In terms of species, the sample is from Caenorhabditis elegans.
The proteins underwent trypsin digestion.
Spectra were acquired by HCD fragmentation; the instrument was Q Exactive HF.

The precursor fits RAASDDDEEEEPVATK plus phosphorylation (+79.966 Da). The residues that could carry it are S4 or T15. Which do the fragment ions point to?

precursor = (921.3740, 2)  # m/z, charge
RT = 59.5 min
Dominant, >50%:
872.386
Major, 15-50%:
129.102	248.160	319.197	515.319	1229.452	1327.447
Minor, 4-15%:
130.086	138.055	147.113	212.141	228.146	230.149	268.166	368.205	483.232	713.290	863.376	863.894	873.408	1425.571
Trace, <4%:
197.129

The signal assigned to y2 at 248.160, y3 at 319.197 and y5 at 515.319 is compatible with S4 and not with T15. site: S4 | peptide: RAAS[+79.9663]DDDEEEEPVATK.

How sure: very high
Peak assignments: [(147.113, "y1"), (248.160, "y2"), (319.197, "y3"), (515.319, "y5"), (228.146, "b2"), (129.102, "y1-H2O"), (130.086, "y1-NH3"), (230.149, "y2-H2O"), (368.205, "b4-H3PO4"), (483.232, "b5-H3PO4"), (713.290, "b7-H3PO4"), (1229.452, "b11-H3PO4"), (1425.571, "b13-H3PO4"), (872.386, "parent-H3PO4++"), (197.129, "int(PV)"), (268.166, "int(PVA)")]